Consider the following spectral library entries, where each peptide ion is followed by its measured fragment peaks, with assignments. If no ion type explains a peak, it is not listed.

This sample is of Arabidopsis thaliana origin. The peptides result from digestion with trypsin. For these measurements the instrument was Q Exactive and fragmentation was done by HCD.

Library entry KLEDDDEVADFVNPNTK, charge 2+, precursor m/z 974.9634
[101.107,4%] (a1)|[120.081,8%] (imm. F)|[129.102,46%] (y1-H2O)|[130.086,3%] (y1-NH3)|[147.113,7%] (y1)
[212.103,16%] (int(NP))|[215.139,5%] (int(LE-CO))|[216.098,3%] (int(NT))|[224.176,4%] (b2-H2O)|[230.150,6%] (y2-H2O)
[242.186,7%] (b2)|[243.135,3%] (int(LE))|[248.161,19%] (y2)|[313.151,17%] (int(PNT))|[345.178,9%] (y3-NH3)
[353.218,6%] (b3-H2O)|[362.206,10%] (y3)|[371.231,8%] (b3)|[427.194,3%] (int(NPNT))|[441.247,12%] (y4-H2O)
[442.231,17%] (y4-NH3)|[459.257,100%] (y4)|[475.133,5%] (int(EDDD))|[486.257,11%] (b4)|[555.289,6%] (y5-H2O)
[556.274,12%] (y5-NH3)|[573.301,35%] (y5)|[583.273,5%] (b5-H2O)|[601.282,11%] (b5)|[672.373,9%] (y6)
[716.311,13%] (b6)|[819.435,16%] (y7)|[827.341,3%] (b7-H2O)|[845.355,8%] (b7)|[916.427,5%] (a8)
[934.463,9%] (y8)|[944.424,11%] (b8)|[966.453,7%] (precursor-NH3++)|[1005.500,16%] (y9)|[1015.459,6%] (b9)
[1104.581,5%] (y10)|[1130.488,8%] (b10)
Certainty: high, 99%